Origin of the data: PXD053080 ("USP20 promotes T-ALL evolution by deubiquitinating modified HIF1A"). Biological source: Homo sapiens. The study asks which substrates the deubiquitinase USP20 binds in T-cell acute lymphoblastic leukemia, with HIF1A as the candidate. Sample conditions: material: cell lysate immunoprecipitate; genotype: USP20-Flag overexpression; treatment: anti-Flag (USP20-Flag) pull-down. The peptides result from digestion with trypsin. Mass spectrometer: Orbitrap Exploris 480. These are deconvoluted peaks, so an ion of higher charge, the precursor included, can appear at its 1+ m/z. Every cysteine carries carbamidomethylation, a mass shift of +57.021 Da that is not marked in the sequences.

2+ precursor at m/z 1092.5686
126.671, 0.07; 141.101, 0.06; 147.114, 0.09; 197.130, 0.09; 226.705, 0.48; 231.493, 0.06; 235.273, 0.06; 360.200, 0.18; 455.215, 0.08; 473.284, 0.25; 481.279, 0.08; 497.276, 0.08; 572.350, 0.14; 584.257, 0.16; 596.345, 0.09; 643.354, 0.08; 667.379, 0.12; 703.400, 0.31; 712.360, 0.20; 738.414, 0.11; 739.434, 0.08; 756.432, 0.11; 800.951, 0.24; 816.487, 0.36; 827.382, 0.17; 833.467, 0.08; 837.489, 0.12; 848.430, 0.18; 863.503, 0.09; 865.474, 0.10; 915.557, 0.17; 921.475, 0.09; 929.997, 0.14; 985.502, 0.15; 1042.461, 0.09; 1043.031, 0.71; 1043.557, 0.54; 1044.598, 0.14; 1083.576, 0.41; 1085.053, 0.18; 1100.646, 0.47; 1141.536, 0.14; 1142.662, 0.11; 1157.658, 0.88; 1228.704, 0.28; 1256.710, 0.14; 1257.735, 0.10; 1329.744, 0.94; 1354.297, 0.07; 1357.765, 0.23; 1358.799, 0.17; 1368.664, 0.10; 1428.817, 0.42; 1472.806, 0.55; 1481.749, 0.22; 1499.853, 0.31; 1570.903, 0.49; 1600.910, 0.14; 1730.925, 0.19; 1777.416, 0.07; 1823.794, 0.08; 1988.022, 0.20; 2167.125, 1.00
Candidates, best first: {"VPEEEKDTNVQVLMVLGAGR": "99%"}
Calculated monoisotopic mass: 2183.1256 Da | Bonds covered: 16 of 19 | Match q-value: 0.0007 | Protein match: Protein arginine N-methyltransferase 5 (PRMT5, O14744) | Precursor neutral mass: 2183.123 Da | Residues the ladder does not order: G17-R20
Fragment assignments: 1043.031 y19++ | 1472.806 y14 | 1083.576 precursor-H2O++ | 816.487 y8 | 703.400 y7 | 473.284 y5 | 800.951 y15++ | 1357.765 y13 | 1481.749 b13 | 1988.022 y18 | 712.360 b6 | 360.200 y4 | 827.382 b7 | 915.557 y9 | 584.257 b5 | 985.502 y18-H2O++ | 1600.910 y15 | 1256.710 y12 | 1141.536 b10 | 929.997 y17++ | 572.350 y6 | 1142.662 y11 | 865.474 y16++ | 1368.664 b12 | 921.475 y17-NH3++ | 1042.461 b9 | 197.130 b2 | 455.215 b4